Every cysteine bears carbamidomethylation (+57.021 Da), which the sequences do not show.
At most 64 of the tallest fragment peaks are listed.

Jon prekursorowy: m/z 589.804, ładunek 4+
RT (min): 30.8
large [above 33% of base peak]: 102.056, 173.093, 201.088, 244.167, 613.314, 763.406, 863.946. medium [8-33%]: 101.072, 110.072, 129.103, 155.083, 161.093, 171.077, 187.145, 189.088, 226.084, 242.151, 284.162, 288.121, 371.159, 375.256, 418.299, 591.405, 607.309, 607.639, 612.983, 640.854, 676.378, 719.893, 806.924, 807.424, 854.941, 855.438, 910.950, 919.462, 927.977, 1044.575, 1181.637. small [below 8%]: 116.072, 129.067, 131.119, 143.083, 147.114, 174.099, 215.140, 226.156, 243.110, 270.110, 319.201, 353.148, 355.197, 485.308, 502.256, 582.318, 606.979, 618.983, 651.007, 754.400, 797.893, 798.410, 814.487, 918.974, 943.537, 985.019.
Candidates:
1. AESTLQNSSSAVHTESNKLQPK, probability 99%
Mods: none; Formula: C97H162N30O38; Theoretical neutral mass: 2355.1666 Da; Bond coverage: 16 of 21; Source protein: WD repeat-containing protein 76 (WDR76, Q9H967); Residues: 105-126; Species: Homo sapiens; Observed mass: 2355.187 Da; Stretches of unproven order: A1-E2, T4-L5, S16-K18, L19-Q20
Fragment matches: 101.07: immonium Q | 102.06: immonium E | 110.07: immonium H | 129.10: y1-H2O | 147.11: y1 | 161.09: internal ST-CO | 171.08: internal ST-H2O | 173.09: a2 | 174.10: a2 13C | 187.15: internal TL-CO | 189.09: internal ST | 201.09: b2 | 215.14: internal TL | 226.16: y2-H2O | 242.15: internal LQ | 243.11: internal QN | 244.17: y2 | 270.11: b3-H2O | 288.12: b3 | 355.20: y3-NH3 | 371.16: b4-H2O | 485.31: y4 | 502.26: b5 | 582.32: y10-H2O 2+ | 618.98: y17 3+ | 640.85: y11 2+ | 676.38: y12 2+ | 719.89: y13 2+ | 754.40: y14-H2O 2+ | 763.41: y14 2+ | 798.41: y15-NH3 2+ | 806.92: y15 2+ | 807.42: y15 2+ 13C | 814.49: y7 | 854.94: y16-H2O 2+ | 855.44: y16-NH3 2+ | 863.95: y16 2+ | 918.97: y17-H2O 2+ | 919.46: y17-NH3 2+ | 927.98: y17 2+ | 943.54: y8 | 1044.58: y9 | 1181.64: y10

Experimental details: Biological source: Homo sapiens. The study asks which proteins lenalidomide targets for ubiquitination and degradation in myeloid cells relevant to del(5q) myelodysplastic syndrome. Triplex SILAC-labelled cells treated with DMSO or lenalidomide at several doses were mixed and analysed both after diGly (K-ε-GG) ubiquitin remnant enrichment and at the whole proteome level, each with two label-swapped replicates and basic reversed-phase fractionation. Sample details: extract: whole proteome; method: triplex SILAC (light/medium/heavy), basic reversed-phase fractionation, Q Exactive; silac mix: light DMSO, medium lenalidomide 1 uM, heavy lenalidomide 10 uM; fraction: 19. Enzyme used for proteolysis: trypsin. These are HCD spectra.